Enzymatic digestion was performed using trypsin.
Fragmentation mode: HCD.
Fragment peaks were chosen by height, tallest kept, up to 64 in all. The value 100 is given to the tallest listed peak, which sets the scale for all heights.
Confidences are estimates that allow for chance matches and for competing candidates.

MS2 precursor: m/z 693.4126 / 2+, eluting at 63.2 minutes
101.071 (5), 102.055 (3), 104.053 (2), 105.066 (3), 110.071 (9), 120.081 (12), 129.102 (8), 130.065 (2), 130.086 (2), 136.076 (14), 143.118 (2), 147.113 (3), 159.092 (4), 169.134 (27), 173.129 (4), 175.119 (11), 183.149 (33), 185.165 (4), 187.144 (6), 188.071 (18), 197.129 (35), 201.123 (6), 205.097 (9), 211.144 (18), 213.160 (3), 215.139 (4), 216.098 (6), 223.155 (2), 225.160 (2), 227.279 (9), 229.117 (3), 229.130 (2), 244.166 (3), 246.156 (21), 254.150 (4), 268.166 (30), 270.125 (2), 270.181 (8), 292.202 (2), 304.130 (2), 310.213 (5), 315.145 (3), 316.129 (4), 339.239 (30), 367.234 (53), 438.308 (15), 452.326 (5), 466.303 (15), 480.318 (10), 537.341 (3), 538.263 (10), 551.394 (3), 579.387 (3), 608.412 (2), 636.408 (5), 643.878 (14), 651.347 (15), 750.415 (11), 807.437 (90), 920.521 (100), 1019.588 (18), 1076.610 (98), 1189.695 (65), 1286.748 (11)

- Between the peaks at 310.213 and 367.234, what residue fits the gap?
  Peak-to-peak difference 57.021; matches glycine (G), residue mass 57.021.

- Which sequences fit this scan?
  VPLGVIGVIYEAR, probability 0.99

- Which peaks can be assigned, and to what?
  920.521 is y8; 1076.610 is y10; 807.437 is y7; 1189.695 is y11; 367.234 is b4; 197.129 is b2; 183.149 is internal PL-CO; 268.166 is internal PLG; 339.239 is a4; 169.134 is a2; 246.156 is y2; 211.144 is internal PL; 1019.588 is y9; 651.347 is y5; 438.308 is a5; 466.303 is b5; 643.878 is y12²⁺; 136.076 is Y immonium; 750.415 is y6; 1286.748 is y12; 175.119 is y1; 480.318 is internal PLGVI; 538.263 is y4; 270.181 is internal LGV; 310.213 is b3; 636.408 is b7; 185.165 is internal VI-CO; 537.341 is internal PLGVIG; 579.387 is b6; 213.160 is internal VI; 102.055 is E immonium; 551.394 is a6; 608.412 is a7; 292.202 is b3-H2O; 229.130 is y2-NH3

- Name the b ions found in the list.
  b2, b3, b4, b5, b6 and b7.

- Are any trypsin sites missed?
  Zero missed sites.

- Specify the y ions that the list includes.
  y1, y2, y4, y5, y6, y7, y8, y9, y10, y11 and y12.

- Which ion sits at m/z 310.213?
  The annotation at m/z 310.213 is b3, which stands for the first 3 residues (VPL), charge 1+.